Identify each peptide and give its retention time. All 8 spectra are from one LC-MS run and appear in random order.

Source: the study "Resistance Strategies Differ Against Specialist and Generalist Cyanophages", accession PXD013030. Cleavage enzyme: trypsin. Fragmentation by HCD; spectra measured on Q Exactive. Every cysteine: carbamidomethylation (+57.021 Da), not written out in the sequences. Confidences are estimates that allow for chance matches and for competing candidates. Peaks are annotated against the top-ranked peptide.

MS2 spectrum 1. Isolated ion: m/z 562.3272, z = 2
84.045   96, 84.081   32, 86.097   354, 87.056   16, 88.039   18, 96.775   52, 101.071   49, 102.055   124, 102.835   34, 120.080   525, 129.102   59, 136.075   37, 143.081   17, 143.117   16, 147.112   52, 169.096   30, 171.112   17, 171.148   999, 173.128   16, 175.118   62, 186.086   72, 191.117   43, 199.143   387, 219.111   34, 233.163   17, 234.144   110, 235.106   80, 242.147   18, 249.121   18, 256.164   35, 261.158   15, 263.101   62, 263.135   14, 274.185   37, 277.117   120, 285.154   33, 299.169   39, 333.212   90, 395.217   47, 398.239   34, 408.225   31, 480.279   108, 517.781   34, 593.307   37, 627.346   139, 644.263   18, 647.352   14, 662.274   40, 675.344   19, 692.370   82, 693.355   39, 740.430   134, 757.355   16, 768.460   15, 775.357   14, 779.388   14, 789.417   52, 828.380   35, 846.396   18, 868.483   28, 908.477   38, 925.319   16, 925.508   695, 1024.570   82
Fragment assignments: 84.045 imm Q-NH3, 84.081 imm K-NH3, 86.097 imm L/I, 101.071 imm Q, 120.080 imm F, 129.102 y1-H2O, 147.112 y1, 171.148 a2, 186.086 internal GQ, 199.143 b2, 233.163 internal LF-CO, 234.144 y2, 242.147 internal QL, 256.164 b3, 261.158 internal LF, 285.154 internal VGQ, 299.169 internal GQL, 333.212 y3, 398.239 internal VGQL, 408.225 internal LFF, 480.279 y4, 627.346 y5, 740.430 y6, 868.483 y7, 908.477 y8-NH3, 925.508 y8, 1024.570 y9
Rank 1: VVGQLFFVSK
Confidence: 99%
RT (min): 171.5

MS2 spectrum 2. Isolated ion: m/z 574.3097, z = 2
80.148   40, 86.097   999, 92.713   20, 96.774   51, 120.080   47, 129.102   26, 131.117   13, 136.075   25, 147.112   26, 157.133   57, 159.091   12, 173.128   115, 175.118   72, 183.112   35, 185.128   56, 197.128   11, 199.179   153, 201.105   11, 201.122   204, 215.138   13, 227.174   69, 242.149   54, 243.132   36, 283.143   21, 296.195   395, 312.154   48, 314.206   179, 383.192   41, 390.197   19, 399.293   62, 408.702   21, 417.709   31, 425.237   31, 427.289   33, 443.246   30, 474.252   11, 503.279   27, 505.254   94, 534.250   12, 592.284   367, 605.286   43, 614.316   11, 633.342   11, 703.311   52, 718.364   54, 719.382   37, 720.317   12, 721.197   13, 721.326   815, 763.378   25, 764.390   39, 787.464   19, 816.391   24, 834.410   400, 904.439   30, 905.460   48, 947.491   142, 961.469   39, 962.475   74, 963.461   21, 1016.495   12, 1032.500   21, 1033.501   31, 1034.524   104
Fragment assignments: 86.097 imm L/I, 173.128 a2, 175.118 y1, 183.112 b2-H2O, 199.179 internal LI-CO, 201.122 b2, 215.138 internal IE-CO, 227.174 internal LI, 243.132 internal IE, 296.195 b3-H2O, 314.206 b3, 399.293 a4, 408.702 y7-H2O²⁺, 417.709 y7²⁺, 427.289 b4, 443.246 internal SLIE, 474.252 y8²⁺, 505.254 y4, 592.284 y5, 703.311 y6-H2O, 721.326 y6, 816.391 y7-H2O, 834.410 y7, 947.491 y8, 1034.524 y9
Rank 1: LSLIESGCLR
Confidence: 99%
Apparently also in the isolation window: IAGWLAETER, 2+, precursor 573.30. Ions: 185.128 b2, 242.149 b3, 534.250 y4, 605.286 y5, 961.469 y8, 1032.500 y9
RT (min): 145.3

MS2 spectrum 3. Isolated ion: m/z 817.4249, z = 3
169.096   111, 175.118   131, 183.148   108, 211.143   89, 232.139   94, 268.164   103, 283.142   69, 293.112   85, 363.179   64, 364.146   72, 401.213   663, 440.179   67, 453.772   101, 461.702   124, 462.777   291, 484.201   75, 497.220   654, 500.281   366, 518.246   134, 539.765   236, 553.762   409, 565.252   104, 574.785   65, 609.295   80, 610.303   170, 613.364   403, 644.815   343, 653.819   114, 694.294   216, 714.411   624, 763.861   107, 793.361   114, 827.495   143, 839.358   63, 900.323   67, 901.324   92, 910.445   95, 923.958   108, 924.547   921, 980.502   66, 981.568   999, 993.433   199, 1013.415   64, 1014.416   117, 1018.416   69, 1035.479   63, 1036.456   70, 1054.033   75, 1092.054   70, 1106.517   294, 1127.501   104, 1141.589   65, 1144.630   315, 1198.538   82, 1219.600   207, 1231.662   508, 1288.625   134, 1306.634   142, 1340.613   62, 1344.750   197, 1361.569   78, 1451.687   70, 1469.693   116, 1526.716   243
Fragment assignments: 169.096 b2, 175.118 y1, 183.148 internal PL-CO, 211.143 internal PL, 268.164 b3, 401.213 y3, 453.772 y8-H2O²⁺, 462.777 y8²⁺, 497.220 b10²⁺, 500.281 y4, 553.762 b11²⁺, 610.303 b12²⁺, 613.364 y5, 644.815 b13-H2O²⁺, 653.819 b13²⁺, 714.411 y6, 763.861 b15²⁺, 827.495 y7, 910.445 b18-H2O²⁺, 924.547 y8, 981.568 y9, 993.433 b10, 1092.054 y20²⁺, 1106.517 b11, 1141.589 y21²⁺, 1144.630 y10, 1219.600 b12, 1231.662 y11, 1288.625 b13-H2O, 1306.634 b13, 1344.750 y12, 1451.687 b14-H2O, 1469.693 b14, 1526.716 b15
Rank 1: APVGSSNHNEILSYGPLTLVPER
Confidence: 99%
RT (min): 187.9

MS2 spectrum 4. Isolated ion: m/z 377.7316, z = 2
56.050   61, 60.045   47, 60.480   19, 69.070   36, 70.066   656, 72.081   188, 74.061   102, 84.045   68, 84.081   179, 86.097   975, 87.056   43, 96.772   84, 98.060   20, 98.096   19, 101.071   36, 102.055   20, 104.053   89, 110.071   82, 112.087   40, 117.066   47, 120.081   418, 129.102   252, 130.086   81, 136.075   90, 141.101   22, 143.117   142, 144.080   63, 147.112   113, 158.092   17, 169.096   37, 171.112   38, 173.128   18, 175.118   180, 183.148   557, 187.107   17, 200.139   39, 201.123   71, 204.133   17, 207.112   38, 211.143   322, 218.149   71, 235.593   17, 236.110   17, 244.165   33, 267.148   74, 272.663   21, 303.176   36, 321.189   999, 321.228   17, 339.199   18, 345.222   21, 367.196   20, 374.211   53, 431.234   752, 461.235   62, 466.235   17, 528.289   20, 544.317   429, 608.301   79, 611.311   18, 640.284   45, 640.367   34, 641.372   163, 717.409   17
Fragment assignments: 70.066 imm P, 86.097 imm L/I, 112.087 imm R-NH3, 143.117 internal IG-CO, 158.092 y1-NH3, 171.112 internal IG, 175.118 y1, 183.148 a2, 211.143 b2, 272.663 y6²⁺, 303.176 y3, 321.189 y7²⁺, 339.199 internal PIGA, 374.211 y4, 431.234 y5, 544.317 y6, 641.372 y7
Rank 1: LPIGAGAR
Confidence: 99%
RT (min): 78.2

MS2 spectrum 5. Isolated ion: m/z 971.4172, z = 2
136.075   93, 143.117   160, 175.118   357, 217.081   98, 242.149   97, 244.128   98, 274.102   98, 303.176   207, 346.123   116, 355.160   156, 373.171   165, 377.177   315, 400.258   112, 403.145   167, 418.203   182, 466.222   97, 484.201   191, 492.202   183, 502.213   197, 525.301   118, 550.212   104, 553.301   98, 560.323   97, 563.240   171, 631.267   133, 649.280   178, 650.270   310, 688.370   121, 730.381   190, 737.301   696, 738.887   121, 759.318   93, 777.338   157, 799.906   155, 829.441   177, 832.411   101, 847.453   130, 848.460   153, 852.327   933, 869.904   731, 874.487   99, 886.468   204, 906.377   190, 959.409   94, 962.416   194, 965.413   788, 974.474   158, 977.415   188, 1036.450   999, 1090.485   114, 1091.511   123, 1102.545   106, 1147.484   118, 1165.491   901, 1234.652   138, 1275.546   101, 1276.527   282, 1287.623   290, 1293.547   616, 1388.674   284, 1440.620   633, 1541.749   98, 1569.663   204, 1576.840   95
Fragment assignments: 175.118 y1, 217.081 internal SE, 244.128 b3, 274.102 internal GSE, 346.123 internal SEE, 355.160 b4-H2O, 373.171 b4, 377.177 y3, 403.145 internal GSEE, 484.201 b5-H2O, 492.202 y4, 502.213 b5, 563.240 y5, 631.267 b6-H2O, 649.280 b6, 650.270 y6, 737.301 y7, 777.338 b7, 852.327 y8, 906.377 b8, 959.409 b9-H2O, 962.416 p-H2O²⁺, 965.413 y9, 977.415 b9, 1036.450 y10, 1147.484 y11-H2O, 1165.491 y11, 1276.527 y12-NH3, 1293.547 y12, 1440.620 y13, 1569.663 y14
Rank 1: VGSEEFQEALDSSADSDR
Confidence: 99%
RT (min): 149.5

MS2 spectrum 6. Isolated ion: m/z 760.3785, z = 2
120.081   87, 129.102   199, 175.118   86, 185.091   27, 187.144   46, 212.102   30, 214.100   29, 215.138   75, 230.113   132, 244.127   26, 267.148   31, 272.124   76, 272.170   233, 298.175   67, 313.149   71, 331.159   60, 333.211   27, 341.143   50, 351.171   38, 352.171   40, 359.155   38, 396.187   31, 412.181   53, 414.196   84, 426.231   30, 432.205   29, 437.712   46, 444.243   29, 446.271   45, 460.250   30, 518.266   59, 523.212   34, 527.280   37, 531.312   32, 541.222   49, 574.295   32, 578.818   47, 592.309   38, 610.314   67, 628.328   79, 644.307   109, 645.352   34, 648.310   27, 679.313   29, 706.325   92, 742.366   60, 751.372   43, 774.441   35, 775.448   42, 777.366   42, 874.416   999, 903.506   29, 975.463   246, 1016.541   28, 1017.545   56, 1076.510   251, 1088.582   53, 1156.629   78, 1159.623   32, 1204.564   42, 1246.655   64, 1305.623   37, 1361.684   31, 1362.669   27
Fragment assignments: 175.118 y1, 187.144 a2, 212.102 internal TQ-H2O, 215.138 b2, 230.113 internal TQ, 298.175 b3-H2O, 313.149 internal TTQ-H2O, 331.159 internal TTQ, 426.231 b4-H2O, 432.205 internal TTQT, 437.712 y9²⁺, 444.243 b4, 518.266 y5, 527.280 b5-H2O, 628.328 b6-H2O, 644.307 y13-H2O²⁺, 706.325 y7, 751.372 p-H2O²⁺, 777.366 y8, 874.416 y9, 975.463 y10, 1076.510 y11, 1204.564 y12, 1305.623 y13
Rank 1: LTTQTTPAGMSAANR
Confidence: 99%
RT (min): 87.9

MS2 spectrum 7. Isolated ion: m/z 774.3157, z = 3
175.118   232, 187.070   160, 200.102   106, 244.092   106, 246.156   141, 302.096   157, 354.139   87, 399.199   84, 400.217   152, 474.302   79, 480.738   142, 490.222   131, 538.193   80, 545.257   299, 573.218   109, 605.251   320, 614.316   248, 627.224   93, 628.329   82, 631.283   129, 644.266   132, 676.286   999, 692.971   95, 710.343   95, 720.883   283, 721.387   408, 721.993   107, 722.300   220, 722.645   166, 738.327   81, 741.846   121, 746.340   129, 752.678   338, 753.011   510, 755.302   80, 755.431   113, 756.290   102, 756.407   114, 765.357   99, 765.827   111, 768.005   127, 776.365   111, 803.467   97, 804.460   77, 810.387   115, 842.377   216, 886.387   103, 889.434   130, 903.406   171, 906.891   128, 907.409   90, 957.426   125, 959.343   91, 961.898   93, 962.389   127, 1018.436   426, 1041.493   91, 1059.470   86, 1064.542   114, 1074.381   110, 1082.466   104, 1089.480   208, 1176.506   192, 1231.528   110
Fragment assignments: 175.118 y1, 246.156 y2, 302.096 internal GED, 354.139 b3-NH3, 490.222 y4, 573.218 b5, 605.251 y5, 627.224 b6-NH3, 644.266 b6, 676.286 y6, 755.302 b7-H2O, 756.290 b7-NH3, 765.827 y15-H2O²⁺, 886.387 y8-NH3, 903.406 y8, 1018.436 y9, 1074.381 b10, 1089.480 y10, 1176.506 y11
Rank 1: QNQSDAEGEDASADQVADDEAR
Confidence: 99%
RT (min): 91.5

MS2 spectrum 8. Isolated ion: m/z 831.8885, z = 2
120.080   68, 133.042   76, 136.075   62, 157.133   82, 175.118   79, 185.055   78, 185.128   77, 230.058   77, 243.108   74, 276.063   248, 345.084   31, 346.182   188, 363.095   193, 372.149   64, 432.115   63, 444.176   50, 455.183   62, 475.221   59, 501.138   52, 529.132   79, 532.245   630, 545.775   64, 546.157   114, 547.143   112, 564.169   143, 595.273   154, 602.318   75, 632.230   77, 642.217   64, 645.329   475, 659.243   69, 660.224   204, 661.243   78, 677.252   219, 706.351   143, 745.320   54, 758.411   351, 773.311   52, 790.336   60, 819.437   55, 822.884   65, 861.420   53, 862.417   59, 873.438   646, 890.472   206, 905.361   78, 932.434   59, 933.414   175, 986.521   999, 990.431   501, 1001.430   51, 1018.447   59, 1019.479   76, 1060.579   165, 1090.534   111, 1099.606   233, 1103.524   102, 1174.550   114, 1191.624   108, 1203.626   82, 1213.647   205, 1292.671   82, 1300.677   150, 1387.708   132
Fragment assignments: 133.042 a1, 175.118 y1, 276.063 b2, 345.084 b3-H2O, 346.182 y3, 363.095 b3, 432.115 b4-H2O, 475.221 y4, 532.245 y5, 546.157 b5-H2O, 547.143 b5-NH3, 564.169 b5, 645.329 y6, 659.243 b6-H2O, 660.224 b6-NH3, 677.252 b6, 758.411 y7, 773.311 b7-NH3, 790.336 b7, 822.884 p-H2O²⁺, 873.438 y8, 905.361 b8, 986.521 y9, 1018.447 b9, 1099.606 y10, 1213.647 y11, 1300.677 y12, 1387.708 y13
Rank 1: CDSSNILDILGEGNR
Confidence: 99%
RT (min): 198.7